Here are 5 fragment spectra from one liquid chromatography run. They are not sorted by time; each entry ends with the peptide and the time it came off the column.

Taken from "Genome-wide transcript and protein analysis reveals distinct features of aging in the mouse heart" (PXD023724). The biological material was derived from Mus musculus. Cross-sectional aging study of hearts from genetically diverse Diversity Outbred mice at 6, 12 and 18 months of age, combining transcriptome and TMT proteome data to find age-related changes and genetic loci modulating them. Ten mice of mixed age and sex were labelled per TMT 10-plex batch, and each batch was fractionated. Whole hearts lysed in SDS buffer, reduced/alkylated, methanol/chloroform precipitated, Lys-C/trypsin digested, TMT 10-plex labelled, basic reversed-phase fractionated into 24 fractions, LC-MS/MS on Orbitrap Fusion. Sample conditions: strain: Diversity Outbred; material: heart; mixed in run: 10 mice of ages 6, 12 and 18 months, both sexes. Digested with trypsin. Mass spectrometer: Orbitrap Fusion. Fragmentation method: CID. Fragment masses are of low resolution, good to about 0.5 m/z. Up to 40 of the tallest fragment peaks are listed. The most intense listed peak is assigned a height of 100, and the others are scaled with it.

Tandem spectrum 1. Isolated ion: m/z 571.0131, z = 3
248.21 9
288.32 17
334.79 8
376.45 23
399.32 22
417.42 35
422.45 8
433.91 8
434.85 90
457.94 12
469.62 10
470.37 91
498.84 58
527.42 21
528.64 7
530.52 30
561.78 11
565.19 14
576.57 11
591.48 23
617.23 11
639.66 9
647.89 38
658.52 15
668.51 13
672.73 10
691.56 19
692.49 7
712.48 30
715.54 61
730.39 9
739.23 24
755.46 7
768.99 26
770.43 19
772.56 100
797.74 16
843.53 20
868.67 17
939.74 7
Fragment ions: 288.32 (y2), 334.79 (b4 2+), 399.32 (y3-H2O), 417.42 (y3), 422.45 (y8 2+), 457.94 (y9 2+), 470.37 (b7 2+), 498.84 (b8 2+), 527.42 (b9 2+), 530.52 (y4), 565.19 (precursor-H2O 3+), 591.48 (b10 2+), 647.89 (b11 2+), 658.52 (y5), 668.51 (b4), 712.48 (b12 2+), 715.54 (y6), 755.46 (y7-NH3), 768.99 (b13 2+), 772.56 (y7), 797.74 (b5), 843.53 (y8), 868.67 (b6), 939.74 (b7)
Peptide candidates:
1. [+229.1629]-VLILEAAGGQIELR, near certain
RT: 144.8 min

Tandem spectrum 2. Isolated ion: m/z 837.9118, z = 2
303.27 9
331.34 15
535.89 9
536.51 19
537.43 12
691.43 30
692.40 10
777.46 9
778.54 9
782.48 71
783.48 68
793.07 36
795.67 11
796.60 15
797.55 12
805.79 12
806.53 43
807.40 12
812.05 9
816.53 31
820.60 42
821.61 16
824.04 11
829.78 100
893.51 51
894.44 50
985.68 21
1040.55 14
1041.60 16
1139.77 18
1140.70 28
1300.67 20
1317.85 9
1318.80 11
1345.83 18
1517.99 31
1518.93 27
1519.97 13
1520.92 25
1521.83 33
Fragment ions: 303.27 (a1), 331.34 (b1), 536.51 (y2), 691.43 (b4), 692.40 (b4 M+1), 778.54 (b5), 782.48 (y4), 893.51 (b6), 1040.55 (b7), 1139.77 (b8)
Peptide candidates:
1. [+229.1629]-TC[+57.0215]AESDFVC[+57.0215]K[+229.1629], near certain
RT: 49.7 min

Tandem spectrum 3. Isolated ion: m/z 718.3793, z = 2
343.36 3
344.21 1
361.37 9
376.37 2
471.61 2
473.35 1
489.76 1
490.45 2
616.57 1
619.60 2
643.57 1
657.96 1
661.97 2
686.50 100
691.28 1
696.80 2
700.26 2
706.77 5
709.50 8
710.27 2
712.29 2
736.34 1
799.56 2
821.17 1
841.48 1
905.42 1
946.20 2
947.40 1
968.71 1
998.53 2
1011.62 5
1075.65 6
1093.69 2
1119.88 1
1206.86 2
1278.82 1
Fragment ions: 361.37 (y2), 686.50 (b4), 709.50 (precursor-H2O 2+), 1093.69 (y8)
Peptide candidates:
1. [+229.1629]-LQQSLM[+15.9949]EWR, near certain
RT: 75.1 min

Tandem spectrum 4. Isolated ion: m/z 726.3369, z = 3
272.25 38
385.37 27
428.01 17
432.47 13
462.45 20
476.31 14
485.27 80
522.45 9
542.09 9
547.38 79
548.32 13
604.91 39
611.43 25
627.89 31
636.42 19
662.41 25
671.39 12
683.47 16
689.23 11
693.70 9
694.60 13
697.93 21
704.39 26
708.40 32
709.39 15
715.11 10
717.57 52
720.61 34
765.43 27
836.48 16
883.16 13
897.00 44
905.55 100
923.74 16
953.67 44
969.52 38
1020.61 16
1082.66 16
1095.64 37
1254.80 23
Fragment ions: 272.25 (y2), 385.37 (y3), 428.01 (b5 2+), 462.45 (y8 2+), 485.27 (b6 2+ or y13 3+), 522.45 (y4), 542.09 (b7 2+), 604.91 (y11 2+), 611.43 (b3), 627.89 (b9 2+), 636.42 (y5), 662.41 (y12 2+ or b10-H2O 2+), 671.39 (b10 2+), 697.93 (b11-H2O 2+), 708.40 (b4-NH3), 709.39 (b4-NH3 M+1), 720.61 (precursor-H2O 3+), 765.43 (y6), 836.48 (y7 or b5-H2O), 897.00 (b14 2+), 953.67 (b15 2+), 969.52 (b6), 1020.61 (y9-H2O), 1082.66 (b7), 1095.64 (y10)
Peptide candidates:
1. [+229.1629]-EHDNEDLGDSAENHLPR, near certain
RT: 26.7 min

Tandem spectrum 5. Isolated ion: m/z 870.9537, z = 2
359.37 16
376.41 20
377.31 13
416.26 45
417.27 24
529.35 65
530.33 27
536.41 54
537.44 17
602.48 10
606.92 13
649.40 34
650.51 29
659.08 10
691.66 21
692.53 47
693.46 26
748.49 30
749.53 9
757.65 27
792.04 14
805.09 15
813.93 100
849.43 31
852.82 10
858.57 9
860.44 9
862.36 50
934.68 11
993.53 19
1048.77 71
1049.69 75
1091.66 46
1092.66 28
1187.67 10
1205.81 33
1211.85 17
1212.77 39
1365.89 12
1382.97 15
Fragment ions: 359.37 (y1-NH3), 376.41 (y1), 536.41 (y2), 537.44 (y2 M+1), 649.40 (y3), 692.53 (b3), 693.46 (b3 M+1), 849.43 (y5), 862.36 (precursor-H2O 2+), 1049.69 (y7), 1187.67 (b8-H2O), 1205.81 (b8), 1365.89 (b9)
Peptide candidates:
1. [+229.1629]-M[+15.9949]WEEAISLC[+57.0215]K[+229.1629], near certain
RT: 135.9 min